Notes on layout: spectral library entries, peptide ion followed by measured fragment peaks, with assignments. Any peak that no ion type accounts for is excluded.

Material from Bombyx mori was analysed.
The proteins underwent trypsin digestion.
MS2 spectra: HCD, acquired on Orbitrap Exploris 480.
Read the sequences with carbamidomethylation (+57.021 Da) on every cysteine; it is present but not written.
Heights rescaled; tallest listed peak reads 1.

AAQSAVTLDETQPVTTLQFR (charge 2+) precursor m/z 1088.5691
961.549 ; intensité 1.000 [y8] / 1648.864 ; intensité 0.747 [y14] / 1434.728 ; intensité 0.619 [y12] / 1547.808 ; intensité 0.335 [y13] / 1190.657 ; intensité 0.310 [y10]
1319.698 ; intensité 0.290 [y11] / 429.209 ; intensité 0.276 [b5] / 1747.939 ; intensité 0.258 [y15] / 765.427 ; intensité 0.229 [y6] / 411.199 ; intensité 0.218 [b5-H2O]
271.140 ; intensité 0.182 [b3] / 528.279 ; intensité 0.157 [b6] / 175.119 ; intensité 0.145 [y1] / 450.247 ; intensité 0.131 [y3] / 664.380 ; intensité 0.131 [y5]
340.162 ; intensité 0.123 [b4-H2O] / 358.171 ; intensité 0.101 [b4] / 322.188 ; intensité 0.095 [y2] / 611.315 ; intensité 0.094 [b7-H2O] / 563.331 ; intensité 0.092 [y4]
724.402 ; intensité 0.087 [b8-H2O] / 258.145 ; intensité 0.085 [internal-SAV] / 200.103 ; intensité 0.085 [internal-AQ] / 629.327 ; intensité 0.083 [b7] / 212.103 ; intensité 0.077 [internal-TQ-H2O]
216.098 ; intensité 0.076 [internal-QS] / 269.125 ; intensité 0.074 [internal-AQS-H2O] / 401.217 ; intensité 0.072 [a5] / 287.136 ; intensité 0.071 [internal-AQS] / 1818.973 ; intensité 0.069 [y16]
198.088 ; intensité 0.061 [internal-QS-H2O] / 510.270 ; intensité 0.061 [b6-H2O] / 230.114 ; intensité 0.060 [internal-TQ] / 1905.992 ; intensité 0.059 [y17] / 1631.842 ; intensité 0.057 [y14-NH3]
944.526 ; intensité 0.046 [y8-NH3] / 1417.696 ; intensité 0.046 [y12-NH3] / 1302.689 ; intensité 0.044 [y11-H2O M+1] / 1630.855 ; intensité 0.043 [y14-H2O] / 500.284 ; intensité 0.042 [a6]
1301.687 ; intensité 0.037 [y11-H2O]
Estimated probability: 0.99

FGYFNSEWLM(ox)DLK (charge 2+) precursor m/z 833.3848
368.161 ; intensité 1.000 [b3] / 1087.548 ; intensité 0.731 [y9-CH4SO] / 522.260 ; intensité 0.711 [y4] / 1151.539 ; intensité 0.697 [y9] / 159.092 ; intensité 0.691 [immonium W]
821.425 ; intensité 0.690 [y6] / 205.098 ; intensité 0.628 [b2] / 260.197 ; intensité 0.611 [y2] / 635.347 ; intensité 0.602 [y5] / 973.500 ; intensité 0.553 [y8-CH4SO]
757.430 ; intensité 0.508 [y6-CH4SO] / 375.224 ; intensité 0.506 [y3] / 1234.609 ; intensité 0.499 [y10-CH4SO] / 458.262 ; intensité 0.448 [y4-CH4SO] / 1298.620 ; intensité 0.397 [y10]
886.469 ; intensité 0.395 [y7-CH4SO] / 571.347 ; intensité 0.391 [y5-CH4SO] / 950.469 ; intensité 0.357 [y7] / 376.155 ; intensité 0.343 [internal-LM(ox)D] / 177.102 ; intensité 0.248 [a2]
562.231 ; intensité 0.211 [internal-WLM(ox)D] / 403.164 ; intensité 0.180 [internal-SEW] / 1134.521 ; intensité 0.177 [y9-NH3] / 517.207 ; intensité 0.166 [internal-NSEW] / 340.168 ; intensité 0.131 [a3]
Estimated probability: 0.99

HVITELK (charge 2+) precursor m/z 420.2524
110.071 ; intensité 1.000 [immonium H] / 209.140 ; intensité 0.637 [a2] / 129.102 ; intensité 0.619 [y1-H2O] / 147.113 ; intensité 0.617 [y1] / 237.135 ; intensité 0.545 [b2]
130.086 ; intensité 0.420 [y1-NH3] / 260.197 ; intensité 0.300 [y2] / 102.055 ; intensité 0.274 [immonium E] / 603.374 ; intensité 0.206 [y5] / 580.310 ; intensité 0.199 [b5]
702.438 ; intensité 0.139 [y6] / 433.256 ; intensité 0.137 [b4-H2O] / 562.297 ; intensité 0.137 [b5-H2O] / 344.183 ; intensité 0.136 [internal-ITE] / 350.219 ; intensité 0.123 [b3]
332.209 ; intensité 0.107 [b3-H2O] / 490.286 ; intensité 0.098 [y4] / 326.171 ; intensité 0.076 [internal-ITE-H2O] / 101.107 ; intensité 0.067 [immonium K] / 451.267 ; intensité 0.063 [b4]
197.129 ; intensité 0.056 [internal-IT-H2O] / 215.139 ; intensité 0.051 [internal-IT] / 371.232 ; intensité 0.051 [y3-H2O] / 443.250 ; intensité 0.049 [internal-VITE] / 242.187 ; intensité 0.046 [y2-H2O]
231.098 ; intensité 0.046 [internal-TE]
Estimated probability: 0.99